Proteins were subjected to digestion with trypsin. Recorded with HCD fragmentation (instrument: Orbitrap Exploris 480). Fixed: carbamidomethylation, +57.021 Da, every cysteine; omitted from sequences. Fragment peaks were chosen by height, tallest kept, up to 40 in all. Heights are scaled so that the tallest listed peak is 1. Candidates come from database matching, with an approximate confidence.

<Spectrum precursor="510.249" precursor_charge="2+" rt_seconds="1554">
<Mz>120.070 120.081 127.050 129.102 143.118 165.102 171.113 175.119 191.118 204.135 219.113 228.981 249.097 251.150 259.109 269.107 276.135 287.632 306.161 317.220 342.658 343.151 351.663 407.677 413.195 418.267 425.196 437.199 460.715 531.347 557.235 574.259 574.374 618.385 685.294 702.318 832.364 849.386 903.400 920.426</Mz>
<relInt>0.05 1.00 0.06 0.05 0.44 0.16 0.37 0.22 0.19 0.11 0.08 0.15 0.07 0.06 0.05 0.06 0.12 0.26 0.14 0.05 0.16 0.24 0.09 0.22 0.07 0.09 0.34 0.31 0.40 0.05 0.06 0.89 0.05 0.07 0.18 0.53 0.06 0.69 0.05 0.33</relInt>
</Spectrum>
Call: VAFQHMMR
How sure: 0.99
Formula: C44H70N14O10S2 | Calculated mass: 1018.4841 Da | Matched intensity: 83% | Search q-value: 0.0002 | Neutral mass: 1018.483 Da
Explained peaks: 120.081 (F immonium) | 143.118 (a2) | 171.113 (b2) | 175.119 (y1) | 191.118 (int(AF-CO)) | 219.113 (int(AF)) | 269.107 (int(HM)) | 276.135 (int(FQ)) | 287.632 (y4^2) | 306.161 (y2) | 343.151 (y5-NH3^2) | 351.663 (y5^2) | 413.195 (int(FQH)) | 425.196 (y6^2) | 437.199 (y3) | 460.715 (y7^2) | 557.235 (y4-NH3) | 574.259 (y4) | 685.294 (y5-NH3) | 702.318 (y5) | 832.364 (y6-NH3) | 849.386 (y6) | 903.400 (y7-NH3) | 920.426 (y7)